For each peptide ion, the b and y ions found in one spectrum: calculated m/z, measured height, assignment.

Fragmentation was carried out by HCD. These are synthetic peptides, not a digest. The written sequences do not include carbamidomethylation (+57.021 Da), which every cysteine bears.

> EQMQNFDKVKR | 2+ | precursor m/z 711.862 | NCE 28
175.119 99 y1
258.108 64 b2
303.214 50 y2
389.149 22 b3
530.377 74 y4
583.311 100 y9^2
645.404 34 y5
647.340 55 y10^2
792.473 51 y6
906.516 75 y7
1034.574 79 y8
1120.509 22 b9
1165.615 74 y9
1248.604 32 b10

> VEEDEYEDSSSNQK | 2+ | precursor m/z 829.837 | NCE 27
147.113 8 y1
229.118 100 b2
275.171 8 y2
358.161 23 b3
389.214 14 y3
473.188 26 b4
476.246 22 y4
529.225 3 y9^2
563.278 26 y5
593.747 2 y10^2
602.230 23 b5
650.310 43 y6
715.781 12 y12^2
765.337 81 y7
780.303 8 y13^2
894.380 99 y8
1009.363 6 b8
1057.443 98 y9
1096.395 3 b9
1186.486 31 y10
1301.513 50 y11
1430.555 60 y12
1512.561 2 b13
1559.598 6 y13

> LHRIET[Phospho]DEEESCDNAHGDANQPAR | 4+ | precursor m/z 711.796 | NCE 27
175.119 4 y1
251.150 15 b2
260.671 3 b4^2
325.193 29 b5^2
343.209 14 y3
407.251 6 b3
415.700 4 b6^2
471.267 4 y4
473.213 19 b7^2
483.231 17 y9^2
504.880 5 y14^3
518.750 7 y10^2
520.335 5 b4
537.734 34 b8^2
575.771 14 y11^2
602.256 37 b9^2
627.244 4 b15^3
633.284 18 y12^2
649.378 14 b5
656.347 7 y6
666.777 34 b10^2
672.930 7 b16^3
710.293 8 b11^2
713.300 43 y13^2
756.816 100 y14^2
771.374 4 y7
813.311 10 y21^3
821.337 74 y15^2
828.396 27 y8
847.822 6 b13^2
865.345 21 y22^3
885.858 55 y16^2
911.031 7 y23^3
950.380 24 y17^2
965.455 8 y9
1007.893 10 y18^2
1008.891 7 b16^2
1036.492 3 y10
1074.462 7 b8
1203.504 5 b9

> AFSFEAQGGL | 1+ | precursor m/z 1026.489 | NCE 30
132.102 14 y1
189.123 38 y2
219.113 52 b2
306.145 100 b3
374.203 53 y4
445.241 29 y5
582.256 67 b5
653.293 46 b6

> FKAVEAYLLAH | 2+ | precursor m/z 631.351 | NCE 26
156.077 36 y1
227.114 16 y2
276.171 47 b2
340.198 12 y3
347.208 22 b3
446.276 13 b4
453.282 7 y4
557.816 20 y10^2
575.319 5 b5
616.345 10 y5
646.356 4 b6
687.382 14 y6
809.419 6 b7
816.425 30 y7
915.493 31 y8
922.503 8 b8
986.531 100 y9
1035.587 7 b9
1106.625 18 b10